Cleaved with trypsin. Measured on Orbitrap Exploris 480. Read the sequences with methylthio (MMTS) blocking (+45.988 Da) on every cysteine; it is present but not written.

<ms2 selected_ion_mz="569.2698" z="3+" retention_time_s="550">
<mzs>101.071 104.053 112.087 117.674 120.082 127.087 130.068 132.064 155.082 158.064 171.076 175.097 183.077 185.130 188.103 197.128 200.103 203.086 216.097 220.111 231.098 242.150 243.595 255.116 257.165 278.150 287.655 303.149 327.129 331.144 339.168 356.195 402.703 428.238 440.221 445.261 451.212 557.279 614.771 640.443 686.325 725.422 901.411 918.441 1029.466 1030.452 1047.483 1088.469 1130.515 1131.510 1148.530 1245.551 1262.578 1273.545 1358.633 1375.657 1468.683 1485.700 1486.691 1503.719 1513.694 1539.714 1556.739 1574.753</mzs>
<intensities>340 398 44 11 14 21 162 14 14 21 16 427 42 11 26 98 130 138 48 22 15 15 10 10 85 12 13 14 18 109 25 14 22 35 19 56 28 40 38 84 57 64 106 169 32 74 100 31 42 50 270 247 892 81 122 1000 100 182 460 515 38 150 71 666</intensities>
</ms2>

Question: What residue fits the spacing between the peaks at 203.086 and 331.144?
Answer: Here the gap is 128.058, a match for glutamine (Q) with its residue mass of 128.059.

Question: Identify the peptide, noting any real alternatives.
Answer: {"MAQINTENTEENRR": "secure"}

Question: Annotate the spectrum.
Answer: 445.261 y3, 287.655 y4²⁺, 402.703 y6²⁺, 918.441 y7, 1047.483 y8, 1148.530 y9, 1262.578 y10, 1375.657 y11, 1503.719 y12, 1574.753 y13, 203.086 b2, 331.144 b3, 428.238 y3-NH3, 557.279 y4-NH3, 686.325 y5-NH3, 901.411 y7-NH3, 451.212 y7-NH3²⁺, 1029.466 y8-H2O, 1030.452 y8-NH3, 1130.515 y9-H2O, 1131.510 y9-NH3, 1245.551 y10-NH3, 1358.633 y11-NH3, 1485.700 y12-H2O, 1486.691 y12-NH3, 1556.739 y13-H2O, 303.149 a3, 188.103 int. NT-CO, 200.103 int. AQ, 216.097 int. NT, 231.098 int. TE, 242.150 int. QI, 356.195 int. QIN, 101.071 imm(Q), 104.053 imm(M), 112.087 imm(R-NH3)

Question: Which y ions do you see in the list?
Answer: y3, y4, y6, y7, y8, y9, y10, y11, y12 and y13.